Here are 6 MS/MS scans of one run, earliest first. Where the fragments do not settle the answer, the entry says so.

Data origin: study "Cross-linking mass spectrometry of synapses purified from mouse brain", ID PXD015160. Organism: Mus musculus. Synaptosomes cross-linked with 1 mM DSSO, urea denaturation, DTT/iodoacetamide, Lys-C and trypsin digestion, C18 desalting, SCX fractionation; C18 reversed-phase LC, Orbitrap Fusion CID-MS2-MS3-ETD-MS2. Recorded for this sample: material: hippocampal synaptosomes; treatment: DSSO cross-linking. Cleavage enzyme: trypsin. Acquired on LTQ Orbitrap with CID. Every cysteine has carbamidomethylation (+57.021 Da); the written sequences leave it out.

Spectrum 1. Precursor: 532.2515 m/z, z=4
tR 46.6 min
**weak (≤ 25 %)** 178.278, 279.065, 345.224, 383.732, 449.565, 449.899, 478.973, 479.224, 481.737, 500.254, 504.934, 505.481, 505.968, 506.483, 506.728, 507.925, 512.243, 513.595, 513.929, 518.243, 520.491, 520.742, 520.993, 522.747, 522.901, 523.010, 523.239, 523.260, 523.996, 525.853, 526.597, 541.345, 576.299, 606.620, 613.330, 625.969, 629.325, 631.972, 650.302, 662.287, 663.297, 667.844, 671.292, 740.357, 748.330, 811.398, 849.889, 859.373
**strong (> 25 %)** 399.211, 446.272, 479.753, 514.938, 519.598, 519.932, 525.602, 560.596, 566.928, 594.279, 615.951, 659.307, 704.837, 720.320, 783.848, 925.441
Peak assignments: none made
Shortlist: not identified

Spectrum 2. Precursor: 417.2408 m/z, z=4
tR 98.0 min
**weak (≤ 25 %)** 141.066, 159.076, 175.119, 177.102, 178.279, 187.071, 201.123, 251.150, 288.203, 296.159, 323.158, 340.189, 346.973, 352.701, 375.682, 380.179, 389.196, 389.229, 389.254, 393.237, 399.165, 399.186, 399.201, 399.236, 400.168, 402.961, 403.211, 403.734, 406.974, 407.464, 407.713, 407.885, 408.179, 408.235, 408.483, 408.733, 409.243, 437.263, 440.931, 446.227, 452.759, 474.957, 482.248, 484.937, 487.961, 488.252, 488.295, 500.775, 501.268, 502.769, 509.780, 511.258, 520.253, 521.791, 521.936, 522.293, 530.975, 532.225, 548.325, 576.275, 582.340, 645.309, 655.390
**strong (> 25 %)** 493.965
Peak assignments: none made
Shortlist: no reliable match

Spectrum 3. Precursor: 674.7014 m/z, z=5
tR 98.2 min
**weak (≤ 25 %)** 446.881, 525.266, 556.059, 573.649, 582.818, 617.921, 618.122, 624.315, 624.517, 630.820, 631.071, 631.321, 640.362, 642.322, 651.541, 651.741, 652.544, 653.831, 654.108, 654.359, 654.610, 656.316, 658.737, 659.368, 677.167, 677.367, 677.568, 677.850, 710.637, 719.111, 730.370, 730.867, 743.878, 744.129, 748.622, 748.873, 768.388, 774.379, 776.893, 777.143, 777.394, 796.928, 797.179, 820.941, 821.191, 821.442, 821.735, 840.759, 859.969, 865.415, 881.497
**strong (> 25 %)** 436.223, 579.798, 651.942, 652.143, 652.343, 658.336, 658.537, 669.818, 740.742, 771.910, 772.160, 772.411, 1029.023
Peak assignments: none made
Shortlist: no reliable match

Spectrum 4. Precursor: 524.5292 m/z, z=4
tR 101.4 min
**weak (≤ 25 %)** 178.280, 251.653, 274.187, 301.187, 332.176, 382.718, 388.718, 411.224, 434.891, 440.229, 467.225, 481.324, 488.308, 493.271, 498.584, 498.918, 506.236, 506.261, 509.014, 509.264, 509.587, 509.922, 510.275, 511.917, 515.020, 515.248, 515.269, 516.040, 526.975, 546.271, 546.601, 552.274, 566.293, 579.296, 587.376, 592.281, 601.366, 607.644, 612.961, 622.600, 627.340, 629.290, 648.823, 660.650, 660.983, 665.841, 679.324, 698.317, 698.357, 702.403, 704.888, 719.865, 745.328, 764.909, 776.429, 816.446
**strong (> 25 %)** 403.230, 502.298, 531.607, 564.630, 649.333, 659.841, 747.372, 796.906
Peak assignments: none made
Shortlist: none found

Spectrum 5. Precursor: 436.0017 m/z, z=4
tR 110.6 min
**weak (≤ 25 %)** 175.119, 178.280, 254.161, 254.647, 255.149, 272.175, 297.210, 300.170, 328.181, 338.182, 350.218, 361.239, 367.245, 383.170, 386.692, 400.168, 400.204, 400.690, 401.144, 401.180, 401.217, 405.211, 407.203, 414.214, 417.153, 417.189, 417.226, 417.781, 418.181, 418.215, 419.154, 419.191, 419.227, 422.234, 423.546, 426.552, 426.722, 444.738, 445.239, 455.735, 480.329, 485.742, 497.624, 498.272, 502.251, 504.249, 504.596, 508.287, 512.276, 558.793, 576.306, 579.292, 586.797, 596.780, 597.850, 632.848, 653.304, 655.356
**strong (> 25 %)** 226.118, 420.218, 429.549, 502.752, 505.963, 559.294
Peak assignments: none made
Shortlist: not identified

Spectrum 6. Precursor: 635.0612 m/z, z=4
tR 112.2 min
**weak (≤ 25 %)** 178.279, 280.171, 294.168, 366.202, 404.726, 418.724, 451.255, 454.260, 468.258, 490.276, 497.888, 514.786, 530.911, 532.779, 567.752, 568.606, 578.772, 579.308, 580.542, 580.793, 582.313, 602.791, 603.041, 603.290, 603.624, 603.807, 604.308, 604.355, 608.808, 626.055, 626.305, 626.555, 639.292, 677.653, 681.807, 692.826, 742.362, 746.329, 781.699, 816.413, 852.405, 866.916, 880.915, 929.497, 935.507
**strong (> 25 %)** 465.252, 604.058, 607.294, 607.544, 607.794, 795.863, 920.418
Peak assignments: none made
Shortlist: no peptide assigned